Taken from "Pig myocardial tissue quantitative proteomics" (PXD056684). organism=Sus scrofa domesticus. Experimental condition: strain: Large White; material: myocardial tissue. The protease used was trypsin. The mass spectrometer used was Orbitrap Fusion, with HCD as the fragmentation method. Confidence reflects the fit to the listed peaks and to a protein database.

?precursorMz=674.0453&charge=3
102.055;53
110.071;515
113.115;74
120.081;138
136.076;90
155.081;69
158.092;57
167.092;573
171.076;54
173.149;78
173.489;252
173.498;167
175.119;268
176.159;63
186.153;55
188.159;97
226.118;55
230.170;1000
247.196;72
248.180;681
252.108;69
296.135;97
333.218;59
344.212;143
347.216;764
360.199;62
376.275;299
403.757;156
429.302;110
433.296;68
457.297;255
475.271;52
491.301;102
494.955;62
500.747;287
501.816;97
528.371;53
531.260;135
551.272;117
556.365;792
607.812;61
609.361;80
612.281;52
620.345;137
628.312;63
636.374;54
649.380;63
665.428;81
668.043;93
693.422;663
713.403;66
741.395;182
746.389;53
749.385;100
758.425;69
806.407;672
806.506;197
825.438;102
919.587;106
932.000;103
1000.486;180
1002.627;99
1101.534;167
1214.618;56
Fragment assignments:
| m/z | ion |
|---|---|
| 491.301 | y_2 +K(tmt)D |
| 620.345 | y_3 +E |
| 749.385 | y_4 +E |
| 806.407 | y_5 +G |
| 1000.486 | y_6 +H(cam) |
| 500.747 | y_6^2 |
| 1101.534 | y_7 +T |
| 551.272 | y_7^2 |
| 1214.618 | y_8 +I |
| 607.812 | y_8^2 |
| 344.212 | b_1 +(tmt)-N |
| 457.297 | b_2 +L |
| 556.365 | b_3 +V |
| 693.422 | b_4 +H |
| 347.216 | b_4^2 |
| 806.506 | b_5 +I |
| 403.757 | b_5^2 |
| 919.587 | b_6 +I |
| 636.374 | b_9^2 +TH(cam)G |
| 1002.627 | b_7-H2O |
| 501.816 | b_7-H2O^2 |
| 429.302 | a_2 |
| 528.371 | a_3 |
| 665.428 | a_4 |
| 668.043 | parent-H2O^3 |
| 252.108 | int H(cam)G |
| 296.135 | int TH(cam) |
| 102.055 | Imm-E |
| 110.071 | Imm-H |
| 230.170 | cleaved tag |
Rank 1: (tmt)-NLVHIITH(cam)GEEK(tmt)D
Reliability: 0.90
PTMs: a TMT 6/10/11-plex tag on the N-terminus, carbamidomethylation on H8 and a TMT 6/10/11-plex tag on K12
Chemical formula: C83[13C]8H148N22[15N]2O27
Calculated mass: 2019.1155 Da
Bond coverage: 11 of 12
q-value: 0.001
Measured neutral mass: 2019.114 Da
Stretches of unproven order: K12-D13